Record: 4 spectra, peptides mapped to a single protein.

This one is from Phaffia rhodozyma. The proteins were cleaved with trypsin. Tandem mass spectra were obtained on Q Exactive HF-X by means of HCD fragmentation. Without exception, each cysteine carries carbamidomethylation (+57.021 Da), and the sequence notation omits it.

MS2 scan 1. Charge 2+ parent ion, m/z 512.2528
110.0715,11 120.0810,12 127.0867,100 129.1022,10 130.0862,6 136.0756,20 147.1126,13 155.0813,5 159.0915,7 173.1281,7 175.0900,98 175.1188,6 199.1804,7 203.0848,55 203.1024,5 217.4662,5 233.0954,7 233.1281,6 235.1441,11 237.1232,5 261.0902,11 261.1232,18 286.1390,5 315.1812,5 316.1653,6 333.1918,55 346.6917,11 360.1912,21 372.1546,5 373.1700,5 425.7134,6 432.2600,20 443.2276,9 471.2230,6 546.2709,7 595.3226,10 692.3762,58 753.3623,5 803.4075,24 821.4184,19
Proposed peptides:
1. AMEPYVWK [near certain]
What each peak is:
- y1, 147.1126
- y2, 333.1918
- y3, 432.2600
- y4, 595.3226
- y5, 692.3762
- y5^2+, 346.6917
- y6, 821.4184
- b2, 203.0848
- y1-H2O, 129.1022
- y1-NH3, 130.0862
- y2-H2O, 315.1812
- y2-NH3, 316.1653
- y6-H2O, 803.4075
- a2, 175.0900
- ME-CO internal, 233.0954
- PY-CO internal, 233.1281
- ME internal, 261.0902
- PY internal, 261.1232
- PYV internal, 360.1912
- PYVW internal, 546.2709
- imm. Y, 136.0756
- imm. W, 159.0915

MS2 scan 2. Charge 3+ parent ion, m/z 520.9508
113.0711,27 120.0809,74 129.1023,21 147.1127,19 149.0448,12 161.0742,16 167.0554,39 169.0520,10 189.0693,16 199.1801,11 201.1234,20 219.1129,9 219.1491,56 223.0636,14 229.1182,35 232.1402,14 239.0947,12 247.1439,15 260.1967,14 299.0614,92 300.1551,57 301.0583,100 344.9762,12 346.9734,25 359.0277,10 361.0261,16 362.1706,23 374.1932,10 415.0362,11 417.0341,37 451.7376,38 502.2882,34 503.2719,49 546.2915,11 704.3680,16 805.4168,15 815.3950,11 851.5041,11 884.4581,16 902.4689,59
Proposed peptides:
1. FVDIAIPTNNK[GG]SK [near certain]
What each peak is:
- y1, 147.1127
- y5, 704.3680
- y6, 805.4168
- y7, 902.4689
- y7^2+, 451.7376
- b2, 247.1439
- b3, 362.1706
- b5, 546.2915
- y1-H2O, 129.1023
- y7-H2O, 884.4581
- a2, 219.1491
- DIA internal, 300.1551
- imm. F, 120.0809

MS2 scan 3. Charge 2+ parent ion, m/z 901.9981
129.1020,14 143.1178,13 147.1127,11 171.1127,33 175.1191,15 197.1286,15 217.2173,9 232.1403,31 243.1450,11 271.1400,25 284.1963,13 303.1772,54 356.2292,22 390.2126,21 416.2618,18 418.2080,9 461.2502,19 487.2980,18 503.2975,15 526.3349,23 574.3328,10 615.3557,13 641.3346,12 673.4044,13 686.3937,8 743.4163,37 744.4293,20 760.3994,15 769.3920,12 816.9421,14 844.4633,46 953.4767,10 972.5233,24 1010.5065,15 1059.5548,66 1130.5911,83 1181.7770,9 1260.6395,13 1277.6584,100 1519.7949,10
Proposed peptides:
1. AVLK[GG]FASQTGAQAIAGR [near certain]
What each peak is:
- y1, 175.1191
- y2, 232.1403
- y3, 303.1772
- y4, 416.2618
- y5, 487.2980
- y6, 615.3557
- y7, 686.3937
- y8, 743.4163
- y9, 844.4633
- y10, 972.5233
- y11, 1059.5548
- y12, 1130.5911
- y13, 1277.6584
- y14, 1519.7949
- y14^2+, 760.3994
- y15^2+, 816.9421
- b2, 171.1127
- b3, 284.1963
- b4, 526.3349
- b5, 673.4044
- y13-NH3, 1260.6395
- a2, 143.1178
- AQA internal, 271.1400
- LK[GG] internal, 356.2292
- K[GG]F internal, 390.2126
- K[GG]FA internal, 461.2502
- LK[GG]F internal, 503.2975
- LK[GG]FA internal, 574.3328

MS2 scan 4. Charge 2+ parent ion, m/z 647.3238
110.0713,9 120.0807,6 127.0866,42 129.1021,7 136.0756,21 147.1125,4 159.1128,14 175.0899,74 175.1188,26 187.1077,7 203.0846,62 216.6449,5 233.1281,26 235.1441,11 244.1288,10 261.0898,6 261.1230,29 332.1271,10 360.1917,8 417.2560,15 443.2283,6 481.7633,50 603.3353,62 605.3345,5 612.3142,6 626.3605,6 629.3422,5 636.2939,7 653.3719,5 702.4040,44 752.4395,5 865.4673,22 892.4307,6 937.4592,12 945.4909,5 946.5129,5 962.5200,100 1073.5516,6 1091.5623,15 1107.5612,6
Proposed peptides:
1. AMEPYVWK[GG]R [near certain]
What each peak is:
- y1, 175.1188
- y2, 417.2560
- y3, 603.3353
- y4, 702.4040
- y5, 865.4673
- y6, 962.5200
- y6^2+, 481.7633
- y7, 1091.5623
- b2, 203.0846
- b3, 332.1271
- y6-NH3, 945.4909
- y7-H2O, 1073.5516
- a2, 175.0899
- PY-CO internal, 233.1281
- ME internal, 261.0898
- PY internal, 261.1230
- PYV internal, 360.1917
- imm. Y, 136.0756

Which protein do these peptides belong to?
Small ribosomal subunit protein uS2 (RPS0, A0A0F7SN32).

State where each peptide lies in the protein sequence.
AMEPYVWK (35-42), AMEPYVWKR (35-43), AVLKFASQTGAQAIAGR (88-104), FVDIAIPTNNKSK (158-170).

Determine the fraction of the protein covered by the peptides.
39/294 residues (13%).